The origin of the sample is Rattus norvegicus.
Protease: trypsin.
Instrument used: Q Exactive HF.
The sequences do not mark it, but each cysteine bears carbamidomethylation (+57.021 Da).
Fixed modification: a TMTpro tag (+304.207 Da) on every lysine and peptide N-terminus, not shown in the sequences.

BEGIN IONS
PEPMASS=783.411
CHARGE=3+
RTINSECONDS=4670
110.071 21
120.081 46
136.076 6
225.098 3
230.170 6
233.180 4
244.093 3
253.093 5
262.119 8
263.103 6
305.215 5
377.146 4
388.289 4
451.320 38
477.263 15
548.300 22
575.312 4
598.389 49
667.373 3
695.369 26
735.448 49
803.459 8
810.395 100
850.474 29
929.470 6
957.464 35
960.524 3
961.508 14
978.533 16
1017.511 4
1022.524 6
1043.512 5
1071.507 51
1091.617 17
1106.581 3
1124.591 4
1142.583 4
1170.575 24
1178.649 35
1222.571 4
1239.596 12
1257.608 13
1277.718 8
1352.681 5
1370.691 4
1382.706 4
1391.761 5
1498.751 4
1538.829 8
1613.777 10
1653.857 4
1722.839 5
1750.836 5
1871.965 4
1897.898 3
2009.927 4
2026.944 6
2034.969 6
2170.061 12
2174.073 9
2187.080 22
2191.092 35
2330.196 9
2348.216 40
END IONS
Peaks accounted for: y1 = 451.320, y2 = 598.389, y3 = 735.448, y4 = 850.474, y5 = 978.533, y6 = 1091.617, y7 = 1178.649, y8 = 1277.718, y9 = 1391.761, y10 = 1538.829, y11 = 1653.857, y13 = 1871.965, b2 = 477.263, b3 = 548.300, b4 = 695.369, b5 = 810.395, b6 = 957.464, b7 = 1071.507, b8 = 1170.575, b9 = 1257.608, b10 = 1370.691, b11 = 1498.751, b12 = 1613.777, b13 = 1750.836, b14 = 1897.898, y5-H2O = 960.524, y5-NH3 = 961.508, b9-H2O = 1239.596, b10-H2O = 1352.681, a4 = 667.373, a6 = 929.470, a7 = 1043.512, a8 = 1142.583, a13 = 1722.839, p = 2348.216, internal DH-CO = 225.098, internal QD = 244.093, internal DH = 253.093, internal FN = 262.119, internal FD = 263.103, internal DFN = 377.146, Imm-H = 110.071, Imm-F = 120.081, cleaved tag = 305.215
Likeliest peptide: GDAFDFNVSLQDHFK (confidence 99%)
PTMs: only the fixed ones
Molecular formula: C95[13C]14H160N22[15N]4O31
Explained intensity: 83%
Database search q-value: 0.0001
Protein match: Adaptin ear-binding coat-associated protein 1 (Necap1, P69682)
Protein positions: 114-128
Protein's organism: Rattus norvegicus
Precursor neutral mass: 2347.211 Da
Order taken from the database: G1-D2